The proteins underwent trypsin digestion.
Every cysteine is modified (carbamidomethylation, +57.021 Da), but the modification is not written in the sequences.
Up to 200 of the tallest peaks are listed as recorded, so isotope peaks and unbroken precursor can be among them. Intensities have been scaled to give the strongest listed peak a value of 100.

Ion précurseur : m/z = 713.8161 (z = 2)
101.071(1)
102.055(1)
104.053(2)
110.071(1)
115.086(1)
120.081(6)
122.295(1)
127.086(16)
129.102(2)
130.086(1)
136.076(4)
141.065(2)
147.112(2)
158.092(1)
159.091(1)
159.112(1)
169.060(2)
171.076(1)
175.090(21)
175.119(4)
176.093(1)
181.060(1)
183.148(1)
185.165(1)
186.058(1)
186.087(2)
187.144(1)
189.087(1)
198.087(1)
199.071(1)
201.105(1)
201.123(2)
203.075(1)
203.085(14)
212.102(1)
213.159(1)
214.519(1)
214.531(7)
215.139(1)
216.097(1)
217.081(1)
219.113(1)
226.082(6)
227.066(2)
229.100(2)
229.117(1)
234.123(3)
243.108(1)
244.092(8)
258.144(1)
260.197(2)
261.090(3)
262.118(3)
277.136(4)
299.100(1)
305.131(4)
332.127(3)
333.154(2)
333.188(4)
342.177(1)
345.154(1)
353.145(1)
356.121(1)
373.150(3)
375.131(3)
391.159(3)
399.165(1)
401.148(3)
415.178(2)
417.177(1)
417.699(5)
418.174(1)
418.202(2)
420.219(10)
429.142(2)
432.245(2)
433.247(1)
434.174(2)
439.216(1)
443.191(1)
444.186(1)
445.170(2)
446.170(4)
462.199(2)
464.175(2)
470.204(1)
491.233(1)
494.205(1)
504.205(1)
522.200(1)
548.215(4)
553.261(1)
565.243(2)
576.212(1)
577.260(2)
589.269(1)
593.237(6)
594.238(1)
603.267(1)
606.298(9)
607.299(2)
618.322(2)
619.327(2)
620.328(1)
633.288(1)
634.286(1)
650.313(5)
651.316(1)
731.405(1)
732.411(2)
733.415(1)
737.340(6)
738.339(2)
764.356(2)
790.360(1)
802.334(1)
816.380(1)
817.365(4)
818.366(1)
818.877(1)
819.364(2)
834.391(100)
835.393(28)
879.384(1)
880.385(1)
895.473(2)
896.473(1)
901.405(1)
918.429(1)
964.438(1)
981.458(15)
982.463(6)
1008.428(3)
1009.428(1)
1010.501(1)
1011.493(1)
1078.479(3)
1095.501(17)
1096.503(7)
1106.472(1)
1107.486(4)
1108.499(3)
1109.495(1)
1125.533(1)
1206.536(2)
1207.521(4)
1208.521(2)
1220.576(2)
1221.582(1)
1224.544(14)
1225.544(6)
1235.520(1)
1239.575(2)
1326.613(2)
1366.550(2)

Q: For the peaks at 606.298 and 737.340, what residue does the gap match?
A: Gap: 131.042 | Match: methionine (M) | Residue mass: 131.040

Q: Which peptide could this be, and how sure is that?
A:
1. AMENFPMWSGTR (confidence 99%)

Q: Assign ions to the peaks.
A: 175.119 -> y1 +R, 333.188 -> y3 +GT, 420.219 -> y4 +S, 606.298 -> y5 +W, 737.340 -> y6 +M, 834.391 -> y7 +P, 417.699 -> y7(2+), 981.458 -> y8 +F, 491.233 -> y8(2+), 1095.501 -> y9 +N, 1224.544 -> y10 +E, 203.085 -> b2 +AM, 332.127 -> b3 +E, 446.170 -> b4 +N, 593.237 -> b5 +F, 158.092 -> y1-NH3, 589.269 -> y5-NH3, 816.380 -> y7-H2O, 817.365 -> y7-NH3, 964.438 -> y8-NH3, 1078.479 -> y9-NH3, 1206.536 -> y10-H2O, 1207.521 -> y10-NH3, 429.142 -> b4-NH3, 576.212 -> b5-NH3, 175.090 -> a2, 418.174 -> a4, 565.243 -> a5, 201.105 -> internal PM-CO, 216.097 -> internal EN-CO, 226.082 -> internal EN-H2O, 229.100 -> internal PM, 234.123 -> internal NF-CO, 244.092 -> internal EN, 261.090 -> internal ME, 262.118 -> internal NF, 373.150 -> internal ENF-H2O, 375.131 -> internal MEN, 391.159 -> internal ENF, 415.178 -> internal PMW, 522.200 -> internal MENF, 102.055 -> imm. E, 104.053 -> imm. M, 120.081 -> imm. F, 159.091 -> imm. W, 176.093 -> a2 isotope, 418.202 -> y7(2+) isotope, 594.238 -> b5 isotope, 607.299 -> y5 isotope, 738.339 -> y6 isotope, 818.366 -> y7-NH3 isotope, 835.393 -> y7 isotope, 982.463 -> y8 isotope, 1096.503 -> y9 isotope, 1208.521 -> y10-NH3 isotope, 1225.544 -> y10 isotope

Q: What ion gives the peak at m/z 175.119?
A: That's y1 at m/z 175.119, in other words the last residue (R), charge 1+.

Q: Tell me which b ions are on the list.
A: b2, b3, b4 and b5.